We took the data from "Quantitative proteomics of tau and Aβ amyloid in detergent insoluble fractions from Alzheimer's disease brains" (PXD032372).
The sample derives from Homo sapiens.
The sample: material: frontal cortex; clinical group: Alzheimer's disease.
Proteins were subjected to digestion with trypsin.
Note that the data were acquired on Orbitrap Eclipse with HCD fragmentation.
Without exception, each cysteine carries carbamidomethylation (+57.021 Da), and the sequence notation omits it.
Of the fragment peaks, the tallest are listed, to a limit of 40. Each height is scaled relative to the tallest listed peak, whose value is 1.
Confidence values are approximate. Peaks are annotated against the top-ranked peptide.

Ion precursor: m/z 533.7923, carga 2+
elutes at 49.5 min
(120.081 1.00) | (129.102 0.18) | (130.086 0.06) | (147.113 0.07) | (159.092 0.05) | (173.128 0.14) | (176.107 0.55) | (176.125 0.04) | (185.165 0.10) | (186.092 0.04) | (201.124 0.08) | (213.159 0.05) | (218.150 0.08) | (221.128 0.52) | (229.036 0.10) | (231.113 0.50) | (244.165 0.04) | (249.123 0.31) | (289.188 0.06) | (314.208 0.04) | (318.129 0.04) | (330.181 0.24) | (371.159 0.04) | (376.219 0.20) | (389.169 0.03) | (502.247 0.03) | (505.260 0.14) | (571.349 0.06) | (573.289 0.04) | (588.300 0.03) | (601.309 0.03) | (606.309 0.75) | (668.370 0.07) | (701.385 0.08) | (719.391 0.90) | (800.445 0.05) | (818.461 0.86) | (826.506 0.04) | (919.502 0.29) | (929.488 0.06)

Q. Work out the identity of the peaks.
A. 120.081 imm. F, 129.102 y1-H2O, 130.086 y1-NH3, 147.113 y1, 185.165 int(VL-CO), 201.124 y2-NH3, 213.159 int(VL), 218.150 y2, 221.128 a2, 231.113 b2-H2O, 249.123 b2, 289.188 y3, 314.208 int(TVL), 318.129 int(TES), 330.181 b3-H2O, 376.219 y4, 389.169 int(TESA), 505.260 y5, 588.300 y6-H2O, 606.309 y6, 701.385 y7-H2O, 719.391 y7, 800.445 y8-H2O, 818.461 y8, 919.502 y9

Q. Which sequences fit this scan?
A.
- FTVLTESAAK | confident, 99%

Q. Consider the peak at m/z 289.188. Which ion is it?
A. m/z 289.188 is y3: the last 3 residues (AAK), charge 1+.

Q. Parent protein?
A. Neurofilament light polypeptide (NEFL, P07196), residues 284 to 293.

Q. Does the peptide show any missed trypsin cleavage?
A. None present.